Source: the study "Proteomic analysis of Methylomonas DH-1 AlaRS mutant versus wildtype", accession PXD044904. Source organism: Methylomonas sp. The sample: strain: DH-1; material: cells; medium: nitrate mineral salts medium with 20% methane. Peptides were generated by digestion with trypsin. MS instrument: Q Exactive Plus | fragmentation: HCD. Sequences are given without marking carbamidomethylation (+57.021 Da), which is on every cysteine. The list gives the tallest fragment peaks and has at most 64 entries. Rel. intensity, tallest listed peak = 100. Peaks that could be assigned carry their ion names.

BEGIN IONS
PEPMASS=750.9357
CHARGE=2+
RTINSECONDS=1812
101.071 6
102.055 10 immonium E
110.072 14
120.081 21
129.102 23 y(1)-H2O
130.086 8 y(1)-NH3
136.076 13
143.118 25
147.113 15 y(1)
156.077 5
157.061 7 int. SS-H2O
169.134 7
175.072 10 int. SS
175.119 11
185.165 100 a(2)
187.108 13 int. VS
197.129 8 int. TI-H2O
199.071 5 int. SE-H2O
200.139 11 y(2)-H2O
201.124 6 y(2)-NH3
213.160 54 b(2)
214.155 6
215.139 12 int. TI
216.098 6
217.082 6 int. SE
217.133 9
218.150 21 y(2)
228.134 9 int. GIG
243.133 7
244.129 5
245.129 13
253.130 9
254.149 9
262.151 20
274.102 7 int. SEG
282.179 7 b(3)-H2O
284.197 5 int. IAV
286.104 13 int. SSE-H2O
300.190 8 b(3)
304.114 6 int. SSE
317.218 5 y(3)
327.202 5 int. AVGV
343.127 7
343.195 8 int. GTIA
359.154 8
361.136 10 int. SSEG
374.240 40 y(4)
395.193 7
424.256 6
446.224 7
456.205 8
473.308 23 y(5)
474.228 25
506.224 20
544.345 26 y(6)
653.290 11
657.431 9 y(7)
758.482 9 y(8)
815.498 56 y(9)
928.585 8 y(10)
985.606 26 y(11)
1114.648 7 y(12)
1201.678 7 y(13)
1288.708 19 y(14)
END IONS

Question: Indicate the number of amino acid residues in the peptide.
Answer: Peptide length = 16 residues.

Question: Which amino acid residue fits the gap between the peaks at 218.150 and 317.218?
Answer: The gap comes to 99.068. The residue that fits is valine (V), residue mass 99.068.

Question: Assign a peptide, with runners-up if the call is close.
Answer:
1. LVSSEGIGTIAVGVAK - confident, 99%